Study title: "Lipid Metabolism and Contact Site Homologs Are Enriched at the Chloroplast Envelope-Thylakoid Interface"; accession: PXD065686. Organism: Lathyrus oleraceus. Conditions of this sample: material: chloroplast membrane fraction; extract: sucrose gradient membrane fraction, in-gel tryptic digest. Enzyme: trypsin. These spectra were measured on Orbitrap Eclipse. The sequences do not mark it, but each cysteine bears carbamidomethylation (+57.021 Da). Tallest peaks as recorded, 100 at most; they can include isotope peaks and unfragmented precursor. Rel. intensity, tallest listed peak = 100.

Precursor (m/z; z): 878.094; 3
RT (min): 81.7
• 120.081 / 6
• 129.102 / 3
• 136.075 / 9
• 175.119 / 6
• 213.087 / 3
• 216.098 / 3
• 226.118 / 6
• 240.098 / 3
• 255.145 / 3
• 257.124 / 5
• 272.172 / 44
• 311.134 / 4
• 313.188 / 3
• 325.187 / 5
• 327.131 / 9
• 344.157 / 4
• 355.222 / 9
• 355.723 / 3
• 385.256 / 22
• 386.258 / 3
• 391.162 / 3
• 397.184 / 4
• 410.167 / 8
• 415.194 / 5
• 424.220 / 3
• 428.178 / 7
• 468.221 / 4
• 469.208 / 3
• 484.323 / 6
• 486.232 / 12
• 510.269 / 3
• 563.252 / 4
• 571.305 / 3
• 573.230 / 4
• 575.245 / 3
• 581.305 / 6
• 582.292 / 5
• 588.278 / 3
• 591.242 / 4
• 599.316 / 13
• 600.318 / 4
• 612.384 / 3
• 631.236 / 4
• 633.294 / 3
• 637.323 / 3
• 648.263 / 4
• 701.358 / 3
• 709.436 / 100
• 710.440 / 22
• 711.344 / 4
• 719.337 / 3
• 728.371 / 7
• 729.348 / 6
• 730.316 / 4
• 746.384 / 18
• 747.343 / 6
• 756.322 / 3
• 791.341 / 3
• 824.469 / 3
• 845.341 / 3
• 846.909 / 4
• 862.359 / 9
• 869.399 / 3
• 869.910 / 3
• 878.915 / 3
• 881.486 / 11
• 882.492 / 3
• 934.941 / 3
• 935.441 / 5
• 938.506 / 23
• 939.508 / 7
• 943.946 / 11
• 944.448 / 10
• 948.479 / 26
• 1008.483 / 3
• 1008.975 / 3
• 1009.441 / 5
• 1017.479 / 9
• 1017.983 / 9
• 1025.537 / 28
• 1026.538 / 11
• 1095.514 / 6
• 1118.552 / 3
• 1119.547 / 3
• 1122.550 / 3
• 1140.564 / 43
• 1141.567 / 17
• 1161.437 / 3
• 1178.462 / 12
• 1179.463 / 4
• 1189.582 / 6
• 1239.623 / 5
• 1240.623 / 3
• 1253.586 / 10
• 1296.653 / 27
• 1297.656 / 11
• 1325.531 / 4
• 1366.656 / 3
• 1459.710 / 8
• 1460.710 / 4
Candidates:
1. ASQQALFPDNTYGVDSGGDPQVIPR (confident, 99%)
Formula: C114H174N32O40; Theoretical neutral mass: 2631.2565 Da; Intensity explained: 76%; Cleavages seen: 18 of 24; Observed mass: 2631.260 Da; Order taken from the database: A1-Q4, P8-T11
Annotation: immonium F 120.081; immonium Y 136.075; y1 175.119; internal PD 213.087; internal SQ 216.098; internal PQ 226.118; y2-NH3 255.145; internal QQ 257.124; y2 272.172; internal QAL 313.188; internal PQV 325.187; internal PDN 327.131; internal SQQ 344.157; y6^2+ 355.222; y6^2+ M+1 355.723; y3 385.256; y3 M+1 386.258; b4-H2O 397.184; b4 415.194; internal PDNT 428.178; b5-H2O 468.221; b5-NH3 469.208; y4 484.323; b5 486.232; b6-H2O 581.305; b6-NH3 582.292; internal PDNTY 591.242; b6 599.316; b6 M+1 600.318; y5 612.384; internal PDNTYG 648.263; y6 709.436; y6 M+1 710.440; b7-H2O 728.371; b7 746.384; y7 824.469; y8 881.486; y8 M+1 882.492; y18-H2O^2+ 934.941; y18-NH3^2+ 935.441; y9 938.506; y9 M+1 939.508; y18^2+ 943.946; y18^2+ M+1 944.448; y19-H2O^2+ 1008.483; y19^2+ 1017.479; y19^2+ M+1 1017.983; y10 1025.537; y10 M+1 1026.538; y11-H2O 1122.550; y11 1140.564; y11 M+1 1141.567; y12 1239.623; y12 M+1 1240.623; y13 1296.653; y13 M+1 1297.656; y14 1459.710; y14 M+1 1460.710
Probable co-eluting peptide: FGGELGTM(ox)PVDDFISR (2+), giving b4 391.162; y8 948.479; y9 1095.514; y11 1253.586